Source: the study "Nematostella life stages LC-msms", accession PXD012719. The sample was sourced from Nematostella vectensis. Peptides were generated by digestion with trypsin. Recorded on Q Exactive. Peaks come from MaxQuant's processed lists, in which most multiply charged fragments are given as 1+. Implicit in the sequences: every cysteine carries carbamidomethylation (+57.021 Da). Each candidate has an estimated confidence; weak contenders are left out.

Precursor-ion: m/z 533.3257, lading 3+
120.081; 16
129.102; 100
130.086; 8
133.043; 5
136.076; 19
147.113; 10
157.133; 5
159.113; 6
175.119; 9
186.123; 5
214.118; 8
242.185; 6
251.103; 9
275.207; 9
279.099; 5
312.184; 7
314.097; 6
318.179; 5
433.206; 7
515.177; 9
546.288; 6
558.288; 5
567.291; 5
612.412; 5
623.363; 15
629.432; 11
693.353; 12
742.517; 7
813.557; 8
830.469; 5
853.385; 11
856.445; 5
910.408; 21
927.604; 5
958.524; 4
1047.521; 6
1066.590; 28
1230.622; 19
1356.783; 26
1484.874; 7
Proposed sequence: LKGSGDLNAIQIIKK 0.99
Modified residues: none; Monoisotopic mass: 1596.9563 Da; Matched intensity: 45%; Backbone bonds with an ion: 9 of 14; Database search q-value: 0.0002; Observed mass: 1596.955 Da
Peak assignments:
129.102 → y1-H2O
130.086 → y1-NH3
147.113 → y1
242.185 → b2
275.207 → y2
558.288 → b6
612.412 → y5-NH3
629.432 → y5
742.517 → y6
813.557 → y7
856.445 → b9
927.604 → y8
1356.783 → y13
1484.874 → y14